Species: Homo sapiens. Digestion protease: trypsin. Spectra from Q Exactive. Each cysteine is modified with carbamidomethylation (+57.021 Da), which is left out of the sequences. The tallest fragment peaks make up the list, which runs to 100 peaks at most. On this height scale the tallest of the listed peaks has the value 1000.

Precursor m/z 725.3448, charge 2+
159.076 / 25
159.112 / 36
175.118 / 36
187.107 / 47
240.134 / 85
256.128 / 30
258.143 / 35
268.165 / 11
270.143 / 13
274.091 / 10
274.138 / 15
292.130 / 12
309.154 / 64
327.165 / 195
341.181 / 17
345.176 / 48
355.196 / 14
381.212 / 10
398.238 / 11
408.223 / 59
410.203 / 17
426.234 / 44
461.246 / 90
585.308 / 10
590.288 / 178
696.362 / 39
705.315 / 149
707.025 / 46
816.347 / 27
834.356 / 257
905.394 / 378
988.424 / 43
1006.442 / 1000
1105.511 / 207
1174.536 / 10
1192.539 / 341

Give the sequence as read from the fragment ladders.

Precursor (2+) at m/z 725.3448: neutral mass 1448.675 Da.

y series, C-terminal end first, starting from the mass of water plus a proton (19.018):
y1 175.118: +156.100 = R
y? 461.246: +286.128 = a stretch that the mass alone does not identify
y? 590.288: +129.042 = E
y? 705.315: +115.027 = D
y? 834.356: +129.041 = E
y? 905.394: +71.038 = A
y? 1006.442: +101.048 = T
y? 1105.511: +99.069 = V
y? 1192.539: +87.028 = S
Last y ion to whole peptide (MH+): 257.14 = a gap (could be E + K, or R + T, in either order)

b ladder, read from the N-terminal end, beginning with a proton (1.007):
b2 159.076: +158.069 = a gap (could be A + S, or G + T, in either order)
b3 258.143: +99.067 = V
b4 345.176: +87.033 = S

From these steps alone: {158.069}VSVTAEDE{286.128}R.

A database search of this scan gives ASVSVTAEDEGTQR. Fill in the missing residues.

158.069: AS, 158.069 by calculation
286.128: GTQ, 286.128 by calculation
Calculated mass 1448.674 Da; observed 1448.675 Da.

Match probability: 99%
Annotation: 175.118 is y1+, 461.246 is y4+, 590.288 is y5+, 705.315 is y6+, 834.356 is y7+, 905.394 is y8+, 1006.442 is y9+, 1105.511 is y10+, 1192.539 is y11+, 159.076 is b2+, 258.143 is b3+, 345.176 is b4+, 816.347 is y7-H2O+, 988.424 is y9-H2O+, 1174.536 is y11-H2O+, 240.134 is b3-H2O+, 327.165 is b4-H2O+, 426.234 is b5-H2O+, 159.112 is internal SV-CO, 187.107 is internal SV, 256.128 is internal SVS-H2O, 274.138 is internal SVS